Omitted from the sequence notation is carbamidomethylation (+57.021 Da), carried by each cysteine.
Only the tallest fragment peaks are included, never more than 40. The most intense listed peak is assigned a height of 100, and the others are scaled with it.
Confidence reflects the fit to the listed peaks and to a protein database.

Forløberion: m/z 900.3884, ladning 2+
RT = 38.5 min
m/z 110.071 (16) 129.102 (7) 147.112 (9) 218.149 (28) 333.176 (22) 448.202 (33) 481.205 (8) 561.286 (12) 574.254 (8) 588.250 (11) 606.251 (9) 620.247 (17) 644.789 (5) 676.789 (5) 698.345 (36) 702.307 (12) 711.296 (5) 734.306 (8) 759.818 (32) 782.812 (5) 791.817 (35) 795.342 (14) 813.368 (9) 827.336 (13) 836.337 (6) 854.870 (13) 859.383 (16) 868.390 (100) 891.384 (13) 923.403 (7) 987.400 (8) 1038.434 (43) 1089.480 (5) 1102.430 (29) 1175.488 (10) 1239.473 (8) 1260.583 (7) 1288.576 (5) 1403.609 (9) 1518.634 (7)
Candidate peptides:
- M[Oxidation]REMFFEDHIDDAK, moderate
- MREM[Oxidation]FFEDHIDDAK, very low
Species: Homo sapiens
Peaks accounted for (top candidate):
m/z 110.071 (16)(immonium H) 129.102 (7)(y_1-18) 147.112 (9)(y_1) 218.149 (28)(y_2) 333.176 (22)(y_3) 448.202 (33)(y_4) 481.205 (8)(internal-DHID) 561.286 (12)(y_5) 574.254 (8)(unknown) 588.250 (11)(unknown) 606.251 (9)(unknown) 620.247 (17)(b_9^2+) 644.789 (5)(unknown) 676.789 (5)(b_10^2+) 698.345 (36)(y_6) 702.307 (12)(unknown) 711.296 (5)(b_5) 734.306 (8)(b_11^2+) 759.818 (32)(unknown) 782.812 (5)(b_12-18^2+) 791.817 (35)(b_12^2+) 795.342 (14)(unknown) 813.368 (9)(y_7) 827.336 (13)(b_13^2+) 836.337 (6)(unknown) 854.870 (13)(unknown) 859.383 (16)(unknown) 868.390 (100)(prec-64^2+) 891.384 (13)(prec-18^2+) 923.403 (7)(b_7-64) 987.400 (8)(b_7) 1038.434 (43)(b_8-64) 1089.480 (5)(y_9) 1102.430 (29)(b_8) 1175.488 (10)(b_9-64) 1239.473 (8)(unknown) 1260.583 (7)(unknown) 1288.576 (5)(b_10-64) 1403.609 (9)(b_11-64) 1518.634 (7)(b_12-64)

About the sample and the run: The sample was sourced from Homo sapiens. The protease used was trypsin. Fragmentation was carried out by HCD.